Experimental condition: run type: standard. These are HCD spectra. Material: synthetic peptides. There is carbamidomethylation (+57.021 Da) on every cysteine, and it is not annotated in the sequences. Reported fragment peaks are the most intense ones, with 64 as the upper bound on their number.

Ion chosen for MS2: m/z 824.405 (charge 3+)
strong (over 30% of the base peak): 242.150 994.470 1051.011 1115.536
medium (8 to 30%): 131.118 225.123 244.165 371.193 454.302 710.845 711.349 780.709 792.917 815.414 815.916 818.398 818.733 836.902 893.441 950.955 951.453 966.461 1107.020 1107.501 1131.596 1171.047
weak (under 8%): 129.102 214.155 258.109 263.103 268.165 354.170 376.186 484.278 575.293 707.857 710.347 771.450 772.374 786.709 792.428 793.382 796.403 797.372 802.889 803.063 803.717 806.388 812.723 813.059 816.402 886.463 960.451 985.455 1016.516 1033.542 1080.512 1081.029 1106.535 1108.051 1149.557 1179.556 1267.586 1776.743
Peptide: LQELSDLEERENEDSMVPLPK
Confidence in the match: firm, 99%
PTMs: none; Molecular formula: C104H171N27O40S; Monoisotopic mass: 2470.1897 Da; Bonds covered: 13 of 20; Residues whose order the peaks leave open: R10-E13, S15-V17, P18-L19, P20-K21
Fragment annotation: y2 244.165; y4 454.302; y7 771.450; y8 886.463; y12++ 707.857; y13++ 772.374; y14++ 836.902; y15++ 893.441; y16++ 950.955; y17++ 994.470; y18++ 1051.011; y19++ 1115.536; y20++ 1179.556; y20+++ 786.709; b2 242.150; b3 371.193; b4 484.278; b13++ 793.382; y1-H2O 129.102; y17-H2O++ 985.455; y19-H2O++ 1106.535; y19-NH3++ 1107.020; y20-NH3++ 1171.047; b2-NH3 225.123; b3-NH3 354.170; a2 214.155; precursor-H2O+++ 818.398; precursor-NH3+++ 818.733; int. QE 258.109; y16++ M+1 951.453